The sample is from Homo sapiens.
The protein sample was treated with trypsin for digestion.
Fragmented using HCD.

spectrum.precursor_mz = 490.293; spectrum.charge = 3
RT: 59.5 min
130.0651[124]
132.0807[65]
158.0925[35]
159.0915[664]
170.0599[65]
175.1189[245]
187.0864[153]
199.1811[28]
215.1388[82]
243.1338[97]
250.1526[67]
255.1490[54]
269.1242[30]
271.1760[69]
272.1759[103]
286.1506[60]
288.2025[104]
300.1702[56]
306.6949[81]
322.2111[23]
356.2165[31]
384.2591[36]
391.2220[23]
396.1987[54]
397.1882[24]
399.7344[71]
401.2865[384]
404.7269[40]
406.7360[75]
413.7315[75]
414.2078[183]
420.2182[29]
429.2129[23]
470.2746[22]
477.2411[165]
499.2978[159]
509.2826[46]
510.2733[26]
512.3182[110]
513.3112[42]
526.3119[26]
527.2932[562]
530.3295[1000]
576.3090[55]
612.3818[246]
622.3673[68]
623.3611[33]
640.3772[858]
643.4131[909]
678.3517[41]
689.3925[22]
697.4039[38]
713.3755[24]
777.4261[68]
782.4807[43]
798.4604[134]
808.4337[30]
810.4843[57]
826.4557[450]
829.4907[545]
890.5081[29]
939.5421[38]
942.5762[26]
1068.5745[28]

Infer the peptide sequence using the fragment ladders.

For the precursor at m/z 490.293 in charge state 3+, the neutral mass is 1467.857 Da.

Take water plus a proton (19.018) as the start and read the y series from the C-terminus:
y1 175.1189: +156.1011 = R
y2 288.2025: +113.0836 = L/I
y3 401.2865: +113.0840 = L/I
y4 530.3295: +129.0430 = E
y5 643.4131: +113.0836 = L/I
y6 829.4907: +186.0776 = W
y7 942.5762: +113.0855 = L/I
Step from the last y ion to MH+: 526.29 = an unresolved gap

b ladder (N-terminus first), start = proton (1.007):
b2 286.1506: +285.1433 = possibly E + R, or V + W (order not shown)
b3 414.2078: +128.0572 = Q
b4 527.2932: +113.0854 = L/I
b5 640.3772: +113.0840 = L/I
b6 826.4557: +186.0785 = W
b7 939.5421: +113.0864 = L/I
b8 1068.5745: +129.0324 = E
Between the last b ion and the whole peptide (MH+ - H2O): 382.28 = an unresolved gap

So far the sequence reads [gap 285.1433]QLLWLELLR, with masses in place of the unread parts. Read L as L or I.

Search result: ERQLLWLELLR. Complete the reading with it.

The gap of 285.1433 is ER, calculated 285.144.
Its calculated mass is 1467.856 Da, and the precursor gives 1467.857.

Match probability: 0.99
Assignments: 158.0925 [y1-NH3], 159.0915 [imm W], 175.1189 [y1], 215.1388 [int LE-CO], 243.1338 [int LE], 269.1242 [b2-NH3], 271.1760 [y2-NH3], 272.1759 [int LW-CO], 286.1506 [b2], 288.2025 [y2], 300.1702 [int LW], 322.2111 [y5 2+], 356.2165 [int LEL], 384.2591 [y3-NH3], 396.1987 [b3-H2O], 401.2865 [y3], 404.7269 [b6-H2O 2+], 406.7360 [y6-NH3 2+], 413.7315 [b6 2+], 414.2078 [b3], 429.2129 [int WLE], 470.2746 [b7 2+], 499.2978 [a4], 509.2826 [b4-H2O], 512.3182 [y4-H2O], 527.2932 [b4], 530.3295 [y4], 612.3818 [a5], 622.3673 [b5-H2O], 640.3772 [b5], 643.4131 [y5], 798.4604 [a6], 826.4557 [b6], 829.4907 [y6], 939.5421 [b7], 942.5762 [y7], 1068.5745 [b8]